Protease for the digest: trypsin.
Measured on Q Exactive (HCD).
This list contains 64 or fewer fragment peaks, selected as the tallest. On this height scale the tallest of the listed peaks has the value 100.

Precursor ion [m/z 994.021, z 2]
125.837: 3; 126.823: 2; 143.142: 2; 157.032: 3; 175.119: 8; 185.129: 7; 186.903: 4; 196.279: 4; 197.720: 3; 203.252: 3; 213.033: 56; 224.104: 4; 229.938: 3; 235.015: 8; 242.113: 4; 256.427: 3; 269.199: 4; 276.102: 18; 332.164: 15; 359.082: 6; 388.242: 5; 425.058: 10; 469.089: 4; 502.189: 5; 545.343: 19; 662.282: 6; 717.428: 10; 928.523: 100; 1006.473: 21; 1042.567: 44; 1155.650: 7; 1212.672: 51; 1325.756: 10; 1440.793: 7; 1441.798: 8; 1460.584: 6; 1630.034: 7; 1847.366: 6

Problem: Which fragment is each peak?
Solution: y1 +R = 175.119, y5 = 545.343, y7 +TA = 717.428, y9 +PN = 928.523, y10 +N = 1042.567, y11 +L = 1155.650, y12 +G = 1212.672, y13 +L = 1325.756, y14 +D = 1440.793, b2 +AI = 185.129, b3 +M(+15.99) = 332.164, b6 +QSD = 662.282, internal M(+15.99)Q = 276.102, y14 iso1 = 1441.798

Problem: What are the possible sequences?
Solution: AIM(+15.99)QSDLGLNPNTAGTVIR (99%)

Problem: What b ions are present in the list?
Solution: b2, b3 and b6.

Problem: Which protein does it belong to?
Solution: Ribosome-recycling factor (frr, A0A2K8UCN4), residues 81 to 99.